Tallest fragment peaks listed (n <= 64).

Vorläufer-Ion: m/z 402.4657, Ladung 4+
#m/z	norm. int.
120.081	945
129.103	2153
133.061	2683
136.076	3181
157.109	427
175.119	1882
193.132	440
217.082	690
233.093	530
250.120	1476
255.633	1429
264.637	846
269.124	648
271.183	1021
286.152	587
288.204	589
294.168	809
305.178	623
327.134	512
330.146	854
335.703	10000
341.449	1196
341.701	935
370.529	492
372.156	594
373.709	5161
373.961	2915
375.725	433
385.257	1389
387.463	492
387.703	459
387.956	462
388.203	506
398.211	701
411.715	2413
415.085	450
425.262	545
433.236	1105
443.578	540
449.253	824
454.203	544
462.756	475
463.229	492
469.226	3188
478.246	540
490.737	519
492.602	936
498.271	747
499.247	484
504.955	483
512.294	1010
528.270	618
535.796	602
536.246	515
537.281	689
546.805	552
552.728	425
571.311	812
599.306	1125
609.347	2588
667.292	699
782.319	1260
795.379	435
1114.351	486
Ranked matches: {"DERPPARDERPLR": "99%"}
Modifications: none
Molecular formula: C66H111N25O22
Monoisotopic mass: 1605.8336 Da
Mass error: +0.1 ppm
Intensity explained: 48%
Backbone bonds with an ion: 8 of 12
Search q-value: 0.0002
Source protein: Eukaryotic translation initiation factor 3 subunit A (LOC113502878, A0A7E5WI27)
Position in protein: 960-972
Precursor neutral mass: 1605.834 Da
Residues whose order the peaks leave open: R3-R7
Identified fragments:
- y1-18, 157.109
- y1, 175.119
- y3^2+, 193.132
- a2, 217.082
- y4^2+, 271.183
- y2, 288.204
- y5^2+, 335.703
- y11^4+, 341.449
- y11^4+ iso1, 341.701
- y12^4+, 373.709
- y12^4+ iso1, 373.961
- y3, 385.257
- precursor-17^4+, 398.211
- b7^2+, 411.715
- y7-17^2+, 462.756
- b8^2+, 469.226
- b12^3+, 478.246
- y8-17^2+, 498.271
- internal-PPARD, 537.281
- y9-17^2+, 546.805

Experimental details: The origin of the sample is Trichoplusia ni. Recorded for this sample: strain: High Five cells; material: purified recombinant human UBR4/KCMF1/CALM1 complex with copurified insect proteins; extract: HisTrap affinity and size-exclusion purification. The protease used was Asp-N. How were the spectra acquired? On Orbitrap Exploris 480, using HCD.